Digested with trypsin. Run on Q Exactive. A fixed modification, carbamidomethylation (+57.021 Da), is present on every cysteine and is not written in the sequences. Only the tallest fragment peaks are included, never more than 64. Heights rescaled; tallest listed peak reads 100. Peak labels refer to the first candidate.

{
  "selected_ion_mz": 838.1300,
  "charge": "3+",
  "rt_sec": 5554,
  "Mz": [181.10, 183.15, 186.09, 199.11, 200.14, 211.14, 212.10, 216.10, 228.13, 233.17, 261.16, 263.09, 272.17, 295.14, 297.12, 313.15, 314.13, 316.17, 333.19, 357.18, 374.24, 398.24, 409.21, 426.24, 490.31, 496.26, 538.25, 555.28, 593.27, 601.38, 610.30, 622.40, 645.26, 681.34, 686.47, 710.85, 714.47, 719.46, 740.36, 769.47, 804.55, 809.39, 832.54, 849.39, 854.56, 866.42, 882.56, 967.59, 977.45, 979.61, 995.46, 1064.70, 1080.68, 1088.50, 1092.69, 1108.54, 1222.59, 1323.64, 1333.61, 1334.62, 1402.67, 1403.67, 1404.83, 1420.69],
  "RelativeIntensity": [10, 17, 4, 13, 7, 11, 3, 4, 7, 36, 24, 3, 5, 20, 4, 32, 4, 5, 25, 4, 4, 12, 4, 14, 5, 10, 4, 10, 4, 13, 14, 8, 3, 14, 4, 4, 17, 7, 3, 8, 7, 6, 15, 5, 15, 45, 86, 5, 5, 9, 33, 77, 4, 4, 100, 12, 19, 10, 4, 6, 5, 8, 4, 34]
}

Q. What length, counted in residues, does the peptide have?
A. 22 residues long.

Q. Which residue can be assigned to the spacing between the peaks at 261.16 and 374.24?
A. The peaks are 113.08 apart, matching leucine or isoleucine (L/I) with residue mass 113.08.

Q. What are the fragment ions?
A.
333.19: y2
496.26: y3
610.30: y4
681.34: y5
809.39: y6
866.42: y7
995.46: y8
1108.54: y9
1222.59: y10
1323.64: y11
1420.69: y12
710.85: y12^2+
261.16: b2
374.24: b3
601.38: b5
714.47: b6
882.56: b8
979.61: b9
490.31: b9^2+
1092.69: b10
1404.83: b13
316.17: y2-NH3
593.27: y4-NH3
849.39: y7-NH3
977.45: y8-H2O
1402.67: y12-H2O
1403.67: y12-NH3
233.17: a2
686.47: a6
854.56: a8
1064.70: a10
181.10: int PT-H2O
183.15: int LP-CO
186.09: int GQ
199.11: int PT
200.14: int NL-CO
211.14: int LP
216.10: int TN
228.13: int NL
295.14: int PTN-H2O
313.15: int PTN
357.18: int NLE
426.24: int IPTN
555.28: int PTNLE

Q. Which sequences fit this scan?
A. LFLARLPAPIPTNLEGQANYWK
Estimated confidence: 0.99

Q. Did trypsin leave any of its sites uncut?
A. 1, located after R5.

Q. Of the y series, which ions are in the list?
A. y2, y3, y4, y5, y6, y7, y8, y9, y10, y11 and y12.

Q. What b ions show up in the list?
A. b2, b3, b5, b6, b8, b9, b10 and b13.

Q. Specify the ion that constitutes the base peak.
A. At m/z 1092.69: b10, corresponding to the first 10 residues (LFLARLPAPI), charge 1+.